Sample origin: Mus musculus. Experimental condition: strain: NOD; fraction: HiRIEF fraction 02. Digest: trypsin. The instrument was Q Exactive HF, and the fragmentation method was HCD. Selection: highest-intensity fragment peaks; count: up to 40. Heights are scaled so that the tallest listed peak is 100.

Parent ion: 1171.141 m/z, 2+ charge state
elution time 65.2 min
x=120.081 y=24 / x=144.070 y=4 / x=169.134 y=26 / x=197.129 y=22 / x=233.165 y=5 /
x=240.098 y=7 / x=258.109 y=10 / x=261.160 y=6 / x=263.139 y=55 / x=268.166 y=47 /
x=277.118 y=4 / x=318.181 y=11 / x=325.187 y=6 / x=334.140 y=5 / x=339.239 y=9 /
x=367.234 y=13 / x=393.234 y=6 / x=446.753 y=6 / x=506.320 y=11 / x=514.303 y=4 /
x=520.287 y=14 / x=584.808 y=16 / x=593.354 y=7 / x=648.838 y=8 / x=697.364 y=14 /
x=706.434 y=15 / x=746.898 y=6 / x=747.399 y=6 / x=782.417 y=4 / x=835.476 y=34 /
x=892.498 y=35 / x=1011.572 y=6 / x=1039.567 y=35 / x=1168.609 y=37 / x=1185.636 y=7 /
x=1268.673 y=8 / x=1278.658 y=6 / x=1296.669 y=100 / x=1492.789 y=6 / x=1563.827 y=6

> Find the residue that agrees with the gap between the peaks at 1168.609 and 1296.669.
The gap amounts to 128.060; the matching residue is glutamine (Q) at residue mass 128.059.

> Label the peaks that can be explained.
263.139 (y2 +PF), 393.234 (b1 +[TMT6plex]-Y), 506.320 (b2 +I), 593.354 (b3 +S), 706.434 (b4 +L), 835.476 (b5 +E), 892.498 (b6 +G), 1039.567 (b7 +F), 1168.609 (b8 +E), 1296.669 (b9 +Q), 1492.789 (b11 +PV), 1563.827 (b12 +A), 1278.658 (b9-H2O), 1011.572 (a7), 1268.673 (a9), 169.134 (int PV-CO), 197.129 (int PV), 233.165 (int FL-CO), 240.098 (int EQ-H2O), 258.109 (int EQ), 261.160 (int FL), 268.166 (int PVA), 277.118 (int FE), 318.181 (int AVF), 325.187 (int QPV), 334.140 (int EGF), 367.234 (int PVAV), 514.303 (int PVAVF), 120.081 (imm(F))

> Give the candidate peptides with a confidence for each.
[TMT6plex]-YISLEGFEQPVAVFLGVPF, almost certain, 99%

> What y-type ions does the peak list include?
y2.